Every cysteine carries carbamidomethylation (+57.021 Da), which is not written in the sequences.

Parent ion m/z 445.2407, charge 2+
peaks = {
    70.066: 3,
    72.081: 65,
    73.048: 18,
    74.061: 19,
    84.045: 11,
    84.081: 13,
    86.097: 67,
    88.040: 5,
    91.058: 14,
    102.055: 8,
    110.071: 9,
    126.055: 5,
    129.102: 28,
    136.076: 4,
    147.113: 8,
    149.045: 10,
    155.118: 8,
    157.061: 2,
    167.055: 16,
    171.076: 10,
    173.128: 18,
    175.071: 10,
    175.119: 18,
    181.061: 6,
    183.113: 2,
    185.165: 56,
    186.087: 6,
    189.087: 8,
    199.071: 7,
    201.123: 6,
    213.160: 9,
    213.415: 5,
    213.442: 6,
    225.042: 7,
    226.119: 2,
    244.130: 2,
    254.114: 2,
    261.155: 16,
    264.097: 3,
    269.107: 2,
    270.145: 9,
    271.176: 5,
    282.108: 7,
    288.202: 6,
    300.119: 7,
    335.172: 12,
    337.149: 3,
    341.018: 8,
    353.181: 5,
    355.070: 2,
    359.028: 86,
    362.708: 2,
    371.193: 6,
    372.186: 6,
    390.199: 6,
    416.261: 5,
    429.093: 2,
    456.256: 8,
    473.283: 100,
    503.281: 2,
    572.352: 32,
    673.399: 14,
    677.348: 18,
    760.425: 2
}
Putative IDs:
  ESTVGQLR [high]
Modified residues: none
Theoretical neutral mass: 888.4665 Da
Precursor error: +0.4 ppm
Bond coverage: 7 of 7
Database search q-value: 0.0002
Neutral mass: 888.467 Da
Assigned peaks: 473.28 -> y4; 86.10 -> immonium L/I; 72.08 -> immonium V; 572.35 -> y5; 74.06 -> immonium T; 173.13 -> int. TV-CO; 175.12 -> y1; 673.40 -> y6; 84.05 -> immonium E-H2O; 189.09 -> a2; 456.26 -> y4-NH3; 102.06 -> a1; 300.12 -> b3-H2O; 199.07 -> b2-H2O; 201.12 -> int. TV; 186.09 -> int. GQ; 288.20 -> y2; 271.18 -> y2-NH3; 416.26 -> y3; 183.11 -> int. TV-H2O; 760.43 -> y7

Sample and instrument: The specimen is from Dreissena polymorpha. Proteins were digested with trypsin. MS instrument: Q Exactive.